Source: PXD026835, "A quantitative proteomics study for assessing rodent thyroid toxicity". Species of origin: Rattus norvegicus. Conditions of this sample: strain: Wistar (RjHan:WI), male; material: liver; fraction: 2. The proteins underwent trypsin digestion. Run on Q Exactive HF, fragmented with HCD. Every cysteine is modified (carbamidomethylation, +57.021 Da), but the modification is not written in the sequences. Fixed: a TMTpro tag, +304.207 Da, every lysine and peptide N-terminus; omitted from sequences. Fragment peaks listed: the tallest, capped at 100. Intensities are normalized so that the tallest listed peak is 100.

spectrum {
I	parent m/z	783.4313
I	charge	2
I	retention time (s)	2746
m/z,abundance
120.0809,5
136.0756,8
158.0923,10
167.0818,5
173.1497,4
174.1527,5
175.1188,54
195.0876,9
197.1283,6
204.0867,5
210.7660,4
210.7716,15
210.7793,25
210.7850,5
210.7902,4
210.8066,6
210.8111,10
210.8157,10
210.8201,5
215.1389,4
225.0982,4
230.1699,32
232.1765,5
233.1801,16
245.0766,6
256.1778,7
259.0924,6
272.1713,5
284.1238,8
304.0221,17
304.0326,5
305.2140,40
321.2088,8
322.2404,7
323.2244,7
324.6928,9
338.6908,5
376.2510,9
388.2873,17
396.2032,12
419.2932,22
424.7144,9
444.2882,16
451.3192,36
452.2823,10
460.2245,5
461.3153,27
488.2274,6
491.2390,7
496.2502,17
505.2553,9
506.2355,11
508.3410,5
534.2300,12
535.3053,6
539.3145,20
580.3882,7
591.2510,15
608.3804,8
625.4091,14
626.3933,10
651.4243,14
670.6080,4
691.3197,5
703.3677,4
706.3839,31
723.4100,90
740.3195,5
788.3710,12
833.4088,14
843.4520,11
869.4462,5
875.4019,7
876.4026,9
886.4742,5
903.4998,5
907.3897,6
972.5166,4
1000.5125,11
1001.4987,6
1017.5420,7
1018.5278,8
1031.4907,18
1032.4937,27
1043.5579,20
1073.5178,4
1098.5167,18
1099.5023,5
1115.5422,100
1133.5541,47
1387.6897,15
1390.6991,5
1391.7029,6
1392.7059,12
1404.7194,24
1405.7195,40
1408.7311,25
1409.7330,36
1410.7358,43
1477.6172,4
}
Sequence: RFDYNDK
Estimated probability: 98%
Calculated mass: 1564.8495 Da; Intensity explained: 29%; Bond coverage: 6 of 6; Protein's organism: Rattus norvegicus; Measured neutral mass: 1564.848 Da
Matched peaks:
120.0809 → immonium F
136.0756 → immonium Y
305.2140 → intact tag
451.3192 → y1
461.3153 → b1
580.3882 → a2
608.3804 → b2
706.3839 → b3-NH3
723.4100 → b3
843.4520 → y4
869.4462 → b4-NH3
886.4742 → b4
972.5166 → a5
1000.5125 → b5
1098.5167 → b6-NH3
1115.5422 → b6